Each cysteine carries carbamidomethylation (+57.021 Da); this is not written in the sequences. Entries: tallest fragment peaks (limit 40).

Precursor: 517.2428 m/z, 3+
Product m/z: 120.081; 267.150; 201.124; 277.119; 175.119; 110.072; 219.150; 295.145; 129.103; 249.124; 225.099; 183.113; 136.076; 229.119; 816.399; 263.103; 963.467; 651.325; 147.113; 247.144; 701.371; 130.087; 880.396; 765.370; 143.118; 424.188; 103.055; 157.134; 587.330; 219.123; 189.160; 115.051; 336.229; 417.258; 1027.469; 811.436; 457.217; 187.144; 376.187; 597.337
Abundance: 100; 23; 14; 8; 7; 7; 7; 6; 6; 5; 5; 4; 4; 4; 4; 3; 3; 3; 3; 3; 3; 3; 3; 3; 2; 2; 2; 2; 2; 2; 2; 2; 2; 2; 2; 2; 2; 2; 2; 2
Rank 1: FFEVFDNSM[+15.9949]K[+114.0429]R - 0.99
Mass error: +2.2 ppm; Intensity explained: 79%; Backbone bonds with an ion: 8 of 10; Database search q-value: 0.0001; Neutral mass: 1548.707 Da; Order not shown by the fragments: S8-M9
Matched peaks: 120.08 [immonium F] | 175.12 [y1] | 201.12 [internal EV-CO] | 219.15 [internal VF-CO] | 229.12 [internal EV] | 247.14 [internal VF] | 249.12 [internal FE-CO] | 263.10 [internal FD] | 267.15 [a2] | 277.12 [internal FE] | 295.15 [b2] | 376.19 [internal FEV] | 417.26 [y2] | 424.19 [b3] | 587.33 [y4-CH4SO] | 651.33 [y4] | 701.37 [y5-CH4SO] | 765.37 [y5] | 816.40 [y6-CH4SO] | 880.40 [y6] | 963.47 [y7-CH4SO] | 1027.47 [y7]

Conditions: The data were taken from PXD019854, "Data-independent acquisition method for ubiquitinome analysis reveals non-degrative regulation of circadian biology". The sample material stems from Homo sapiens. The sample: strain: U2OS; material: cells; treatment: MG132 (proteasome inhibitor); dose: 10 µM; time: 4 h; medium: DMEM with 10% fetal bovine serum; extract: diGly (K-ε-GG) antibody enrichment; fraction: pool P1. For digestion, trypsin was used. Mass spectrometer: Q Exactive. Fragmentation method: HCD.